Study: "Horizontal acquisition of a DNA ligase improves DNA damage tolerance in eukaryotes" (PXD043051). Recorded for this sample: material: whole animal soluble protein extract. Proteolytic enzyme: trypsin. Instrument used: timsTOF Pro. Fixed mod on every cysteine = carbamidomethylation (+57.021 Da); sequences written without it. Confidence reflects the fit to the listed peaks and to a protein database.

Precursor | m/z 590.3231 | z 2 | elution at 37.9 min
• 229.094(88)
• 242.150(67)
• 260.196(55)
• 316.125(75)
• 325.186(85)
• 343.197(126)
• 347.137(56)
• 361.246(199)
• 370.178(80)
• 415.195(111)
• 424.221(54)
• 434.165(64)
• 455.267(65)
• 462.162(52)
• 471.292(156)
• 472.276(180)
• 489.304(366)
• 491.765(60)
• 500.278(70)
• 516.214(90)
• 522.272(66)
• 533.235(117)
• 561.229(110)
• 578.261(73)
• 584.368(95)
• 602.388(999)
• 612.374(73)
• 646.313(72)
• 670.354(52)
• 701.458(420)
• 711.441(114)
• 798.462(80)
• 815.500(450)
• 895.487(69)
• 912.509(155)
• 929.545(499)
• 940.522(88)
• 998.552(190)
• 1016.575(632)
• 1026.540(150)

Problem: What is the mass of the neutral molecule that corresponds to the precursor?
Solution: The calculation (m/z − 1.00728) × 2 returns 1178.632 Da.

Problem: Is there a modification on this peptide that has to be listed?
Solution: None to report.

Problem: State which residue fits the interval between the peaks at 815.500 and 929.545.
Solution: Taking the difference yields 114.045, in agreement with asparagine (N), residue mass 114.043.

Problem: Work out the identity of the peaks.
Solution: int(NN) 229.094; int(LQ) 242.150; y2 260.196; int(SNN) 316.125; int(LQT-H2O) 325.186; int(LQT) 343.197; b3-H2O 347.137; y3 361.246; int(SNNV) 415.195; b4-NH3 462.162; y4-H2O 471.292; y4-NH3 472.276; y4 489.304; y9-NH3²⁺ 500.278; b5-NH3 561.229; b5 578.261; y5 602.388; y6 701.458; y7 815.500; y8-NH3 912.509; y8 929.545; y9 1016.575

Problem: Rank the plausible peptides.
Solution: YSNNVLQTLK - near certain, 99%